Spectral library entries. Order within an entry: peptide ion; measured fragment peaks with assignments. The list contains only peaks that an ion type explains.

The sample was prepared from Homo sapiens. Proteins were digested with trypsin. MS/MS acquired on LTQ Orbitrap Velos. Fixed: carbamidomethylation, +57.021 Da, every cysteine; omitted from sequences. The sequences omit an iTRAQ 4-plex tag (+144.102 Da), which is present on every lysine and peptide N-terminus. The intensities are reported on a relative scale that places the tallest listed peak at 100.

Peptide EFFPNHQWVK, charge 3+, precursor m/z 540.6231
- 102.055[5] immonium E
- 110.071[100] immonium H
- 120.081[44] immonium F
- 145.108[39] tag ion
- 159.092[22] immonium W
- 246.156[7] a1
- 274.151[5] b1
- 291.215[95] y1
- 390.283[25] y2
- 421.216[9] b2
- 458.725[14] b6^2
- 514.244[6] b7-NH3^2
- 518.279[5] y7-NH3^2
- 522.757[4] b7^2
- 534.953[3] precursor-NH3^3
- 568.288[27] b3
- 576.363[28] y3
- 686.415[4] y4-H2O
- 687.395[15] y4-NH3
- 704.416[6] y4
- 779.384[16] b5
Estimated probability: 99%

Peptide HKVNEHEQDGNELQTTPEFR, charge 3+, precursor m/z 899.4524
- 110.072[18] immonium H
- 175.120[24] y1
- 227.104[6] internal PE
- 267.111[12] internal EH
- 282.170[9] b1
- 305.163[9] y2-NH3
- 322.190[85] y2
- 384.245[12] b4^2
- 448.766[31] b5^2
- 510.199[10] internal NEHE
- 517.296[78] b6^2
- 531.260[23] y4-NH3
- 548.286[100] y4
- 554.369[27] b2
- 581.818[89] b7^2
- 645.848[58] b8^2
- 649.335[38] y5
- 653.438[21] b3
- 694.359[11] b9-H2O^2
- 694.852[14] b9-NH3^2
- 703.361[97] b9^2
- 731.873[16] b10^2
- 732.372[17] y6-H2O
- 750.384[72] y6
- 767.481[25] b4
- 779.887[6] b11-H2O^2
- 780.386[13] b11-NH3^2
- 788.894[48] b11^2
- 844.410[12] b12-H2O^2
- 844.906[17] b12-NH3^2
- 853.418[66] b12^2
- 860.432[9] y7-H2O
- 868.533[9] a5
- 878.441[66] y7
- 893.446[15] precursor-H2O^3
- 893.781[37] precursor-NH3^3
- 896.526[44] b5
- 909.960[18] b13^2
- 973.994[10] b14^2
- 991.528[34] y8
- 1033.584[8] b6
- 1120.570[10] y9
- 1162.625[8] b7
- 1234.613[10] y10
- 1261.614[13] b19^2
- 1274.618[7] y11-NH3
- 1291.636[45] y11
- 1406.672[19] y12
Estimated probability: 99%

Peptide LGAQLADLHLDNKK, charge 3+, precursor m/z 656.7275
- 101.071[4] immonium Q
- 110.072[76] immonium H
- 223.157[9] internal LH-CO
- 230.200[9] a1
- 242.151[3] internal QL
- 251.152[23] internal LH
- 257.126[9] internal GAQ
- 258.195[15] b1
- 291.217[34] y1
- 300.157[3] internal LAD
- 339.233[39] y3^2
- 358.259[10] a3
- 364.236[4] internal LHL
- 366.180[7] internal DLH
- 370.210[6] internal GAQL
- 386.254[25] b3
- 396.746[7] y4^2
- 453.290[28] y5^2
- 479.262[6] internal DLHL
- 486.319[8] a4
- 514.314[60] b4
- 521.820[57] y6^2
- 532.309[17] b9^2
- 563.416[14] y2
- 569.358[4] y7-H2O^2
- 569.845[4] y7-NH3^2
- 578.362[89] y7^2
- 588.851[4] b10^2
- 599.404[9] a5
- 627.400[31] b5
- 635.875[11] y8^2
- 646.365[5] b11^2
- 650.723[7] precursor-H2O^3
- 651.059[15] precursor-NH3^3
- 660.432[6] y3-NH3
- 671.394[14] y9^2
- 677.459[59] y3
- 698.438[18] b6
- 727.936[12] y10^2
- 775.460[6] y4-NH3
- 782.963[5] y11-H2O^2
- 783.455[12] y11-NH3^2
- 791.967[4] y11^2
- 792.487[59] y4
- 813.465[100] b7
- 827.491[4] y12^2
- 847.487[5] y13-NH3^2
- 855.997[26] y13^2
- 905.572[48] y5
- 926.549[26] b8
- 1042.635[9] y6
- 1155.716[6] y7
- 1270.745[6] y8
- 1291.724[4] b11
- 1292.718[4] b11+i
- 1341.786[6] y9
Estimated probability: 99%